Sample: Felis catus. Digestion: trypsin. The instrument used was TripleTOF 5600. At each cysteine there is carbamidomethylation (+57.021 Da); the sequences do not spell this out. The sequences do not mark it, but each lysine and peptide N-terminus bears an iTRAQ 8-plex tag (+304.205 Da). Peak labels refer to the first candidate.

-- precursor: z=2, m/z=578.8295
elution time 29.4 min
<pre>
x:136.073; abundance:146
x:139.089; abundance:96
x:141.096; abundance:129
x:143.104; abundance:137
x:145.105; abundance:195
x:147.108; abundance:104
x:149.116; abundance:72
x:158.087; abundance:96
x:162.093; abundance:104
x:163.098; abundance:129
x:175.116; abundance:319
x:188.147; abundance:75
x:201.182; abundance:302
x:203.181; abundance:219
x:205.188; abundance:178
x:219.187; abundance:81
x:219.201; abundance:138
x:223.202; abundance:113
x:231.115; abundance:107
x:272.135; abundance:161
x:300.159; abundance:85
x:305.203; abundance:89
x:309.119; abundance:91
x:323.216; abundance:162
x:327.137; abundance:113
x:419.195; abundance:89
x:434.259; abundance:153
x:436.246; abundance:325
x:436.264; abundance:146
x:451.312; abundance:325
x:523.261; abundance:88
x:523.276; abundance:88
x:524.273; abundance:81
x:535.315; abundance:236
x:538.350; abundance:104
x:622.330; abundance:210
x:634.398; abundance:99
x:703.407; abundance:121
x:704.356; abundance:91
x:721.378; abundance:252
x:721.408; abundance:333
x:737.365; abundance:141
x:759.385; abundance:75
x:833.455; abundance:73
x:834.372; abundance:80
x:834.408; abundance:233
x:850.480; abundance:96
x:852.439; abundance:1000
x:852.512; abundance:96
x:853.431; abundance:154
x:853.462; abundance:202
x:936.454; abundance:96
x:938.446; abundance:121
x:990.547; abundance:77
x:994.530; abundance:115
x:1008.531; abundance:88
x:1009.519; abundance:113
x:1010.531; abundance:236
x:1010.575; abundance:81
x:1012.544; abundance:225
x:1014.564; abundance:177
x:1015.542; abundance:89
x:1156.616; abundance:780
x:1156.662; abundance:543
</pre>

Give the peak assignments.
y1 +R = 175.116, y4 +SFN = 523.261, y5 +V = 622.330, y6 +V = 721.378, b1 +M = 436.246, b2 +V = 535.315, b3 +V = 634.398, b4 +S = 721.408, y1-NH3 = 158.087, y2-NH3 = 272.135, y3-NH3 = 419.195, y6-NH3 = 704.356, b4-H2O = 703.407, b5-H2O = 850.480

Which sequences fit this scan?
- MVVSFNR | very likely

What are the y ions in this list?
y1, y4, y5 and y6.

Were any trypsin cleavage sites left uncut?
The peptide contains none.